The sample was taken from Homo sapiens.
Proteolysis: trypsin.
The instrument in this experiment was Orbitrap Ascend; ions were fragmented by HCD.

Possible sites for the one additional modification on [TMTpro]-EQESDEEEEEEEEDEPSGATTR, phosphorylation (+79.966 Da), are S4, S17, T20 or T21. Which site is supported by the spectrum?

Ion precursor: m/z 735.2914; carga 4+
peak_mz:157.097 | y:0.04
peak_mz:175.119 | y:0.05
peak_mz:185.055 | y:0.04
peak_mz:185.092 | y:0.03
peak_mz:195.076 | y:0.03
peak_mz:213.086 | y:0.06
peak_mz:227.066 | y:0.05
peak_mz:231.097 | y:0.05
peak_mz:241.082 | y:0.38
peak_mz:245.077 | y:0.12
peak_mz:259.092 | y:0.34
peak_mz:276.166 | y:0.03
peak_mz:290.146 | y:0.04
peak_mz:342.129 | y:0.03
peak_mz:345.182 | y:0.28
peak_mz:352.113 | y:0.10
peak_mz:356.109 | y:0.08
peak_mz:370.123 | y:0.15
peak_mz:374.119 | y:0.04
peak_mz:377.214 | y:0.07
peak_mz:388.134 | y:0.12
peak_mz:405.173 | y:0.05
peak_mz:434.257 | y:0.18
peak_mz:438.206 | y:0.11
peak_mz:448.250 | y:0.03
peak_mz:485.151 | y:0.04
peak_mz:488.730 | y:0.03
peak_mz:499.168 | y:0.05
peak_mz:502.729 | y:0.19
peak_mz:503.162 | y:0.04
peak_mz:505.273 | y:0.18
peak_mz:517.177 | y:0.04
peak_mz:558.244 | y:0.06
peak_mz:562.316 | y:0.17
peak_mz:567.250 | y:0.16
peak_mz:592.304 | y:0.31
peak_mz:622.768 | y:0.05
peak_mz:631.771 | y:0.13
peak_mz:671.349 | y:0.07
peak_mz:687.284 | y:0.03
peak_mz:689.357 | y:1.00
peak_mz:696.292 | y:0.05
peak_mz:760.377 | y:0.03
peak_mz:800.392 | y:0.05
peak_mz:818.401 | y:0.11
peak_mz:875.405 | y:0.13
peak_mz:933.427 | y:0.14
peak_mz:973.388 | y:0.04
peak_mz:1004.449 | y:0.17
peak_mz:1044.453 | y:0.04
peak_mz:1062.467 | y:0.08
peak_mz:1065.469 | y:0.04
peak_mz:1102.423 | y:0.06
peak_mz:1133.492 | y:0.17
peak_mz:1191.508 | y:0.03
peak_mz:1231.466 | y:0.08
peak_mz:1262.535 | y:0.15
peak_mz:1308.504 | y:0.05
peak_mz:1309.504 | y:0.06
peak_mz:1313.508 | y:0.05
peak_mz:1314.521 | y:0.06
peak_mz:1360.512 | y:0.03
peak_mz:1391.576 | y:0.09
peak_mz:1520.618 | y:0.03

The modification sits at S4, so the peptide is [TMTpro]-EQES[Phospho]DEEEEEEEEDEPSGATTR. Compatible with y7++ at 345.182, y6+ at 592.304 and y7+ at 689.357: S4. Not compatible: S17. On the basis of y7++ at 345.182, y6+ at 592.304 and y7+ at 689.357, the site that fits is S4, not T20. When tested against y7++ at 345.182, y6+ at 592.304 and y7+ at 689.357, the placement at S4 holds and the placement at T21 does not.

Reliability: 99%
Assigned peaks: 157.097 = internal-PS-CO | 175.119 = y1+ | 185.092 = internal-PS | 227.066 = internal-DE-H2O | 231.097 = internal-EE-CO | 241.082 = internal-EE-H2O | 245.077 = internal-DE | 259.092 = internal-EE | 276.166 = y2+ | 342.129 = internal-DEP | 345.182 = y7++ | 356.109 = internal-DEE-H2O | 370.123 = internal-EEE-H2O | 374.119 = internal-DEE | 377.214 = y3+ | 388.134 = internal-EEE | 434.257 = b1+ | 448.250 = y4+ | 503.162 = internal-DEEE | 505.273 = y5+ | 517.177 = internal-EEEE | 562.316 = b2+ | 592.304 = y6+ | 671.349 = y7-H2O+ | 689.357 = y7+ | 760.377 = b4-H3PO4+ | 800.392 = y8-H2O+ | 818.401 = y8+ | 875.405 = b5-H3PO4+ | 933.427 = y9+ | 973.388 = b5+ | 1004.449 = b6-H3PO4+ | 1044.453 = y10-H2O+ | 1062.467 = y10+ | 1102.423 = b6+ | 1133.492 = b7-H3PO4+ | 1191.508 = y11+ | 1231.466 = b7+ | 1262.535 = b8-H3PO4+ | 1360.512 = b8+ | 1391.576 = b9-H3PO4+ | 1520.618 = b10-H3PO4+